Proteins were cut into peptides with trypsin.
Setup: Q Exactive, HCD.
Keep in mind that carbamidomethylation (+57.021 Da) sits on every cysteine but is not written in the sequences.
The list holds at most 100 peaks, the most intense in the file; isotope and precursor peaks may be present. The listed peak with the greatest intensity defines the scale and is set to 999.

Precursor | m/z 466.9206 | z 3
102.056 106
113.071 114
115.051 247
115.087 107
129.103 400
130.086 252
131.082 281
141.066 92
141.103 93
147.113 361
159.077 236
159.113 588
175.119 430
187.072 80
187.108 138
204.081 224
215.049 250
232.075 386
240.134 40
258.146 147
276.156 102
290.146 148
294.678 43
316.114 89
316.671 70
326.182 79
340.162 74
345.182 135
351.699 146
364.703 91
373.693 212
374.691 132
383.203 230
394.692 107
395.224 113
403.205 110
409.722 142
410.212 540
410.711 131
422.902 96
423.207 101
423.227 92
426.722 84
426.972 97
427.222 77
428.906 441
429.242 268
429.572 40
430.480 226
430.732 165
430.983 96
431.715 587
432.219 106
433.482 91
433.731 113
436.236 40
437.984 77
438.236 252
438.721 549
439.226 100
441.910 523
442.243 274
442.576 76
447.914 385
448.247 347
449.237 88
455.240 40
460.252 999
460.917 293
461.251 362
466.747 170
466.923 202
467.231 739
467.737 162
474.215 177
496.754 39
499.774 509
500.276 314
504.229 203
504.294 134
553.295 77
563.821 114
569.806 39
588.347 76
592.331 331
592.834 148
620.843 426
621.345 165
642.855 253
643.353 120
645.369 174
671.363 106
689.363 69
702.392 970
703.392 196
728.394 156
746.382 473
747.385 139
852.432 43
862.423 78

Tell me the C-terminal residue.
Residue: lysine (K).

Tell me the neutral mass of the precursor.
Multiplying (m/z − 1.00728) by 3 gives a neutral mass of 1397.740 Da.

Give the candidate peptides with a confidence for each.
GTK(gg)NRPGNALEK - 0.98

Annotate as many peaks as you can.
147.113 -> y1, 276.156 -> y2, 728.394 -> y7, 364.703 -> y7^2, 499.774 -> y9^2, 620.843 -> y10^2, 447.914 -> y11^3, 159.077 -> b2, 671.363 -> b5, 129.103 -> y1-18, 130.086 -> y1-17, 258.146 -> y2-18, 141.066 -> b2-18, 383.203 -> b3-18, 496.754 -> b9-18^2, 553.295 -> b10-18^2, 131.082 -> a2, 460.917 -> precursor-18^3, 466.923 -> precursor^3, 340.162 -> PGNA internal, 102.056 -> Imm-E, 448.247 -> y11^3 13C, 461.251 -> precursor-18^3 13C, 500.276 -> y9^2 13C, 621.345 -> y10^2 13C